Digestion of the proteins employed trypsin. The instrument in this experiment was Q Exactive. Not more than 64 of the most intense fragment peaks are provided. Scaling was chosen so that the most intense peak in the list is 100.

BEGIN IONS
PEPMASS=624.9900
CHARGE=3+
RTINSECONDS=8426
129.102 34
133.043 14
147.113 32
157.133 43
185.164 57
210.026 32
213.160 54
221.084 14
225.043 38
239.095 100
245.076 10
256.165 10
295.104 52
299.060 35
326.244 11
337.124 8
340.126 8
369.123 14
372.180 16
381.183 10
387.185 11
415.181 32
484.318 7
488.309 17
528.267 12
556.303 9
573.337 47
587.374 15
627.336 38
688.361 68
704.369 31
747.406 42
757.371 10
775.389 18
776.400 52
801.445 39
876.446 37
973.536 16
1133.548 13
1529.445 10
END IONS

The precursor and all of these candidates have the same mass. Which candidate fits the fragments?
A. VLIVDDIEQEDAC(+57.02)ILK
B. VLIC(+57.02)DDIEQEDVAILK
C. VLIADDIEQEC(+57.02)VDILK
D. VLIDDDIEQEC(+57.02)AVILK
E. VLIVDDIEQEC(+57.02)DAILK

C
Match counts for b and y ions: 3 for A, 3 for B, 9 for C, 4 for D and 3 for E.

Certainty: secure
Peak annotations: y1 (147.113), y4 (488.309), y5 (587.374), y6 (747.406), y7 (876.446), y9 (1133.548), b2 (213.160), b3 (326.244), b6 (627.336), y1-H2O (129.102), a2 (185.164), internal IADD (415.181), imm(C(cam)) (133.043)